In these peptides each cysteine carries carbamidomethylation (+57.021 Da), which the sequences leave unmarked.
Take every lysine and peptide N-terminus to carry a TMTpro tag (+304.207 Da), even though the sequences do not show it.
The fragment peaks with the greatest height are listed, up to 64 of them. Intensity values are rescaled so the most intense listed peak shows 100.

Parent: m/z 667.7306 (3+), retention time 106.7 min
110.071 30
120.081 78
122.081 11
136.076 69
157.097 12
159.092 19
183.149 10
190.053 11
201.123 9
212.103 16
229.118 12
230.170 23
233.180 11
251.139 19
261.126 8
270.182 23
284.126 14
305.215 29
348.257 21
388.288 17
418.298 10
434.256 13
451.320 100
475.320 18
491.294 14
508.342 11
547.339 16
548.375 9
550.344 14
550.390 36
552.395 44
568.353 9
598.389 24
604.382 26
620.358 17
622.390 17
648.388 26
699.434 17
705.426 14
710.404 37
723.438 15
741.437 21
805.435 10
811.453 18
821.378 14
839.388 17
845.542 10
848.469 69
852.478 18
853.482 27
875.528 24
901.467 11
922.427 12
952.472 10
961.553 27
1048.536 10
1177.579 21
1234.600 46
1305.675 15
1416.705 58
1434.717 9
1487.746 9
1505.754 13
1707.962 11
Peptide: DVTLDLVELTFK, 0.99
Mods: only the fixed ones
Calculated mass: 2000.1691 Da
Bonds covered: 6 of 11
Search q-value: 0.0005
Taxon: Rattus norvegicus
Observed mass: 2000.170 Da
Order not fixed by the main ion series: D1-T3, L4-D5, V7-L9
Identified fragments: 120.081 -> imm. F | 305.215 -> tag ion | 451.320 -> y1 | 568.353 -> y7-H2O++ | 598.389 -> y2 | 620.358 -> b3 | 699.434 -> y3 | 848.469 -> b5 | 961.553 -> b6

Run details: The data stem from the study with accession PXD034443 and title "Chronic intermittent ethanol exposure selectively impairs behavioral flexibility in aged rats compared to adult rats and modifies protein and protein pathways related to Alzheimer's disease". Species sampled: Rattus norvegicus. Sample details: material: hippocampus; time: young adult (8 weeks old at start); tmt mix: ethanol gavage and water gavage rats; fraction: 5. Cleaved with trypsin. Instrument for these spectra: Q Exactive HF.